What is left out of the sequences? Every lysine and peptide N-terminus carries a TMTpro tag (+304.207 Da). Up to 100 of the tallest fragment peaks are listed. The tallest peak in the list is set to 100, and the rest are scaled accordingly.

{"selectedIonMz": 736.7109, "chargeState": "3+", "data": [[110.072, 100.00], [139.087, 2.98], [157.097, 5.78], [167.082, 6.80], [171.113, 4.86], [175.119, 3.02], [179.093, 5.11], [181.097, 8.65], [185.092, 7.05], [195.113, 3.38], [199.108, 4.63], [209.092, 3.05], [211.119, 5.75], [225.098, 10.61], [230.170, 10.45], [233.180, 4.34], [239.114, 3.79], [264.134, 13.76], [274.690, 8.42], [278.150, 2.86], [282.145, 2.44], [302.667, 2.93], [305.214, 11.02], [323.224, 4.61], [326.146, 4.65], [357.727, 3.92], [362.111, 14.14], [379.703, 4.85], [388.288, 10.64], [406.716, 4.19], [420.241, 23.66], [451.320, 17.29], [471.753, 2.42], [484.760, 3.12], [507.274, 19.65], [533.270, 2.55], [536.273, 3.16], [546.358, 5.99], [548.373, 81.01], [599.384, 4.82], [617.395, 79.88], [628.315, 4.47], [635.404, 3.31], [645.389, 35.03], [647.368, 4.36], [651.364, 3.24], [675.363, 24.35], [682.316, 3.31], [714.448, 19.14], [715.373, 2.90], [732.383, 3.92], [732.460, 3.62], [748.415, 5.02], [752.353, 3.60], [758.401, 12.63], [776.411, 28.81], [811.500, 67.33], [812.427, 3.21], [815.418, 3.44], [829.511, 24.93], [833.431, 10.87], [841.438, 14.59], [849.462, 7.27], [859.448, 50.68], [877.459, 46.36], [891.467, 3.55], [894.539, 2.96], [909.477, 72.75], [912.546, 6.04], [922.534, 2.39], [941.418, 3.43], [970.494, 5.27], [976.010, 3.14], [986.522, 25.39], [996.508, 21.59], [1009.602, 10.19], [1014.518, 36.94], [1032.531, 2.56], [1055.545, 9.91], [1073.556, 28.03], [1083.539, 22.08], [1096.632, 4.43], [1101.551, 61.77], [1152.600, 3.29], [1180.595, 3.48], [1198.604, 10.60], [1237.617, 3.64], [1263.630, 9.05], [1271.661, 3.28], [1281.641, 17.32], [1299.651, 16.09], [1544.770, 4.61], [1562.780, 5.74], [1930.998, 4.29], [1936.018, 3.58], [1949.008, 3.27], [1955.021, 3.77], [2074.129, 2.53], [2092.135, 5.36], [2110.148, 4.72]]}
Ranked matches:
1) DSPATTHSPTPPS[+79.9663]PK, 99%
Modifications: phosphorylation on S13
Molecular formula: C81[13C]14H153N20[15N]4O33P
Calculated monoisotopic mass: 2207.1121 Da
Precursor mass error: -0.5 ppm
Share of listed intensity explained: 79%
Bonds covered: 13 of 14
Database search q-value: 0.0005
Protein's organism: Homo sapiens
Residues whose order the peaks leave open: P3-A4
Labelled peaks: 451.320 is y1, 548.373 is y2, 274.690 is y2 2+, 715.373 is y3, 812.427 is y4, 406.716 is y4 2+, 909.477 is y5, 420.241 is b1, 507.274 is b2, 675.363 is b4, 776.411 is b5, 877.459 is b6, 1014.518 is b7, 1101.551 is b8, 1198.604 is b9, 1299.651 is b10, 617.395 is y3-H3PO4, 714.448 is y4-H3PO4, 357.727 is y4-H3PO4 2+, 811.500 is y5-H3PO4, 891.467 is y5-H2O, 912.546 is y6-H3PO4, 1009.602 is y7-H3PO4, 1096.632 is y8-H3PO4, 758.401 is b5-H2O, 859.448 is b6-H2O, 996.508 is b7-H2O, 1083.539 is b8-H2O, 1180.595 is b9-H2O, 1281.641 is b10-H2O, 1562.780 is b13-H3PO4, 647.368 is a4, 748.415 is a5, 849.462 is a6, 986.522 is a7, 1073.556 is a8, 1271.661 is a10, 157.097 is internal SP-CO, 167.082 is internal SP-H2O, 171.113 is internal PT-CO, 181.097 is internal PT-H2O, 185.092 is internal SP, 195.113 is internal PP, 199.108 is internal PT, 211.119 is internal TH-CO, 225.098 is internal HS, 239.114 is internal TH, 326.146 is internal THS, 362.111 is internal PPS[+79.9663], 110.072 is Imm-H, 305.214 is intact tag

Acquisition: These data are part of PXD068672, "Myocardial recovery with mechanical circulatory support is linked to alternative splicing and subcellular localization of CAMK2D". Sampled organism(s): Homo sapiens. The sample: material: left ventricular myocardium. Enzymatic digestion was performed using trypsin. Measured on Q Exactive HF-X. Peaks come from MaxQuant's processed lists, in which most multiply charged fragments are given as 1+.